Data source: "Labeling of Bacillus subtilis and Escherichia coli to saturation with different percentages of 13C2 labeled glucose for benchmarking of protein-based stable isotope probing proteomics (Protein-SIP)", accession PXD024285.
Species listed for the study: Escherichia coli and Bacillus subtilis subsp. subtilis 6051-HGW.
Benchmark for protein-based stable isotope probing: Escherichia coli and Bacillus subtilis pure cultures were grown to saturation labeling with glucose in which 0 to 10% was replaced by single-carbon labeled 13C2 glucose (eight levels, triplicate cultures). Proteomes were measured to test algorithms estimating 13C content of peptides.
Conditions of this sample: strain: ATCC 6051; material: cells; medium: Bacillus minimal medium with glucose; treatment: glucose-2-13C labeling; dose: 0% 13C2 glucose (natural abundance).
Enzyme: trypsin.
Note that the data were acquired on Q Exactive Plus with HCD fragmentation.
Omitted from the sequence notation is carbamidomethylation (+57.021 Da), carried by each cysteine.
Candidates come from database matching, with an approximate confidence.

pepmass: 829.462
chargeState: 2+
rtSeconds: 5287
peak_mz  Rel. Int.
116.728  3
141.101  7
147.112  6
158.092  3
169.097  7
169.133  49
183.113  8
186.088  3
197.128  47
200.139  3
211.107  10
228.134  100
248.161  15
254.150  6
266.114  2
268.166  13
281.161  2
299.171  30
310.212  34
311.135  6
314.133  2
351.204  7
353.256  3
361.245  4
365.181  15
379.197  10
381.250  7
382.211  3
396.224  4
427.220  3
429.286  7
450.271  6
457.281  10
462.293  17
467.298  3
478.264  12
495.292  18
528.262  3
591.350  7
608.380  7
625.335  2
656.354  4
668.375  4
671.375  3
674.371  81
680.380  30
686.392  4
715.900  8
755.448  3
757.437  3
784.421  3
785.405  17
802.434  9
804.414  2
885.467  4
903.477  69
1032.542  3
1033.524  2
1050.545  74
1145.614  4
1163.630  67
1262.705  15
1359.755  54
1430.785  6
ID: LNAPVLFTQPDTLTK (prob. 99%)
Formula: C76H124N18O23
Monoisotopic mass: 1656.9087 Da
Matched intensity: 92%
Protein: Amidase enhancer (lytB, Q02113)
Position in protein: 109-123
Protein's organism: Bacillus subtilis
Peak labels:
internal-AP-CO: 141.101
y1: 147.112
internal-NA-CO: 158.092
internal-AP: 169.097
internal-PV-CO: 169.133
internal-NA: 186.088
internal-PV: 197.128
a2: 200.139
b2-NH3: 211.107
b2: 228.134
y2: 248.161
internal-APV: 268.166
b3-H2O: 281.161
b3: 299.171
internal-PVL: 310.212
internal-PDT: 314.133
y3: 361.245
b4-NH3: 379.197
internal-APVL: 381.250
internal-NAPV: 382.211
b4: 396.224
internal-PDTL: 427.220
internal-PVLF: 457.281
y4: 462.293
a5: 467.298
b5-NH3: 478.264
b5: 495.292
b6-NH3: 591.350
b6: 608.380
y6-H2O: 656.354
y12-H2O++: 671.375
y6: 674.371
y12++: 680.380
internal-PVLFTQ: 686.392
y13++: 715.900
b7: 755.448
y7-H2O: 784.421
y7-NH3: 785.405
y7: 802.434
y8-H2O: 885.467
y8: 903.477
y9-H2O: 1032.542
y9-NH3: 1033.524
y9: 1050.545
y10-H2O: 1145.614
y10: 1163.630
y11: 1262.705
y12: 1359.755
y13: 1430.785